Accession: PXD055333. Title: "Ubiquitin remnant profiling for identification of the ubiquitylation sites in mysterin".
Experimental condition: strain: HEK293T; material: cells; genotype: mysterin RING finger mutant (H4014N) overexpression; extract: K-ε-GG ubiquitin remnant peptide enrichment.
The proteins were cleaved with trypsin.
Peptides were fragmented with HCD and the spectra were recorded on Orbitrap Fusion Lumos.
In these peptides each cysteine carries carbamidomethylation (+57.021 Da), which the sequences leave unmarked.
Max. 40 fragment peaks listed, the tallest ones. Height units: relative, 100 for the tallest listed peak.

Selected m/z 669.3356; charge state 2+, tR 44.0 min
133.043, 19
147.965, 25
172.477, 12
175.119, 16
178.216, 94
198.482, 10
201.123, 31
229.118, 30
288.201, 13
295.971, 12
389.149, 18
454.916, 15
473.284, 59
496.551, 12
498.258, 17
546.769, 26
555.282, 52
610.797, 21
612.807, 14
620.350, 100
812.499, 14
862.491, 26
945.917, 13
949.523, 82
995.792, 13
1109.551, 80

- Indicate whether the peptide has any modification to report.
  Reportable modification: yes; a diglycine remnant of ubiquitin on K5.

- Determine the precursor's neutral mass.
  1336.657 Da = 2 × (m/z − 1.00728).

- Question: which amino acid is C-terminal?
  Arginine, symbol R.

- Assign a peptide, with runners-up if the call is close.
  VECSK[GG]FGQIR
Match confidence: 0.99

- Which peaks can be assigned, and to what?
  133.043 immonium C(cam); 175.119 y1; 201.123 a2; 229.118 b2; 288.201 y2; 389.149 b3; 473.284 y4; 546.769 y8-NH3++; 555.282 y8++; 610.797 y9-H2O++; 620.350 y5; 862.491 y6; 949.523 y7; 1109.551 y8

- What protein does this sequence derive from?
  17S U2 SnRNP complex component HTATSF1 (HTATSF1, O43719), residues 293 to 302.

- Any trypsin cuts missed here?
  There are none.

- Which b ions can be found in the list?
  b2 and b3.